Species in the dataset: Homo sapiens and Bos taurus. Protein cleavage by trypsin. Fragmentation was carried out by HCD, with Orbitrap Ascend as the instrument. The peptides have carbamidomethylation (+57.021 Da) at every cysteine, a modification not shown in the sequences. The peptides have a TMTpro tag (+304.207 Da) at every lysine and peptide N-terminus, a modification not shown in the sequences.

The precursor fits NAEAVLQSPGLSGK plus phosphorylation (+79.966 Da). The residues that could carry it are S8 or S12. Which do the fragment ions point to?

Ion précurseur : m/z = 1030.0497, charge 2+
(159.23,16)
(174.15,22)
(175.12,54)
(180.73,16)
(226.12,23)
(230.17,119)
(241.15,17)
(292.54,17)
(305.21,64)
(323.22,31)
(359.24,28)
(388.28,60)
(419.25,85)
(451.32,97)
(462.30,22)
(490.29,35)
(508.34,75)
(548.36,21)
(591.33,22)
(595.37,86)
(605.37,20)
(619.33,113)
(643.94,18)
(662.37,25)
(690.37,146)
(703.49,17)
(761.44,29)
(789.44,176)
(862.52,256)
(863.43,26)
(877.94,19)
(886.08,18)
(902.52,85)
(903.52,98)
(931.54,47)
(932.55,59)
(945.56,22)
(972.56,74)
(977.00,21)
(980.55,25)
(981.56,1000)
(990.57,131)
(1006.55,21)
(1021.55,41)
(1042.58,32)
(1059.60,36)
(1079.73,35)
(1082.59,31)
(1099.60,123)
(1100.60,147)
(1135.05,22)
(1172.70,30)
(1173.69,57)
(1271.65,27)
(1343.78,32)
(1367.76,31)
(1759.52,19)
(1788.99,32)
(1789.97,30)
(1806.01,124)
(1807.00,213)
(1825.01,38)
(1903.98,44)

Modification at S8 explains y3 at 595.37 and y6 at 862.52; modification at S12 does not. The modification is located at S8, i.e. NAEAVLQS[Phospho]PGLSGK.

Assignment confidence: confident, 99%
Peak labels: y1 at 451.32, y2 at 508.34, y3 at 595.37, y6 at 862.52, b1 at 419.25, b2 at 490.29, b3 at 619.33, b4 at 690.37, b5 at 789.44, b6 at 902.52, y7-H3PO4 at 931.54, y8-H3PO4 at 1059.60, y9-H3PO4 at 1172.70, b8-H3PO4 at 1099.60, a2 at 462.30, a3 at 591.33, a4 at 662.37, a5 at 761.44, intact tag at 305.21, b8-H3PO4 iso1 at 1100.60